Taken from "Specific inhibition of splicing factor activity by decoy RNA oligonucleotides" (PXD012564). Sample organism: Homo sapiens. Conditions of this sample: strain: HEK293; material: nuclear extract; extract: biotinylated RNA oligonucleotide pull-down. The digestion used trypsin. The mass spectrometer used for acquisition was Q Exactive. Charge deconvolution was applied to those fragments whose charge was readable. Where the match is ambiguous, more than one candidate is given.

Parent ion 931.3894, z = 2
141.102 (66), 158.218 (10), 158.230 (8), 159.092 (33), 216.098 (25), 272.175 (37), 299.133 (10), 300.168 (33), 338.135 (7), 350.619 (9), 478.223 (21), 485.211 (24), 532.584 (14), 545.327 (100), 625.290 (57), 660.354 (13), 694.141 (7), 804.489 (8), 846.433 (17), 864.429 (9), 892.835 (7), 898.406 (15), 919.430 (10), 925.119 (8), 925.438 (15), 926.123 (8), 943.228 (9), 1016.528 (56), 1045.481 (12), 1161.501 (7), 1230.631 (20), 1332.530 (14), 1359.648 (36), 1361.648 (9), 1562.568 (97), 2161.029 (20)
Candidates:
1) IWDDGDDFC[Carbamidomethyl]IFSESR (confidence 0.90)
Calculated mass: 1860.7625 Da | Mass error: +0.9 ppm | Matched intensity: 26% | Species: Homo sapiens
What each peak is:
625.290: y5
272.175: a2
159.092: imm W
300.168: b2
478.223: y4
898.406: y7
1332.530: y11
1045.481: y8